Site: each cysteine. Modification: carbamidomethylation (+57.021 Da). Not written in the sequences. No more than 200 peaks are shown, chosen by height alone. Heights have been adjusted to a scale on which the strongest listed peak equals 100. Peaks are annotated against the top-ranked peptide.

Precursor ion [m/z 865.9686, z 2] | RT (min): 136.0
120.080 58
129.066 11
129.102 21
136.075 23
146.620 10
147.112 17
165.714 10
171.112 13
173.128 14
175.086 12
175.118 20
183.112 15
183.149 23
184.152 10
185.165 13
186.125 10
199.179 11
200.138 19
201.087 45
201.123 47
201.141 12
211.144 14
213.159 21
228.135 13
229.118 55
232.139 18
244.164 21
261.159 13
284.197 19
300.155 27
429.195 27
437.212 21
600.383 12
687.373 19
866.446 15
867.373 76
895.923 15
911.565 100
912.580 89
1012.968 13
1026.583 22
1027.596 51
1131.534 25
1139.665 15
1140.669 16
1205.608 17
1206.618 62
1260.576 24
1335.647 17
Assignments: 147.11 y1 +K; 244.16 y2 +P; 600.38 y5 +TVR; 911.57 y8 +PLT; 1026.58 y9 +D; 1139.67 y10 +L; 229.12 b2 +DL; 300.16 b3 +A; 429.20 b4 +E; 129.10 y1-18; 201.12 a2; 136.08 imm Y; 1140.67 y10 M+1
Top candidate: DLAEYLDPLTTVRPK
Assignment confidence: 99%
Next best: n/a
PTMs: none
Mass error: -1.4 ppm
Share of listed intensity explained: 32%
Backbone bonds with an ion: 9 of 14
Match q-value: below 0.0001
Protein's organism: Mus musculus
Measured neutral mass: 1729.923 Da

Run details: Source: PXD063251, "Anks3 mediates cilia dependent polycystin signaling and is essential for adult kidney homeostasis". Organism(s): Mus musculus. Conditions of this sample: strain: Pkd1 flox/flox; Pax8rtTA; TetOCre; material: primary kidney cell culture; extract: anti-Anks3 immunoprecipitate, 75 kDa gel band. Proteins were digested with trypsin. Source instrument: Q Exactive Plus.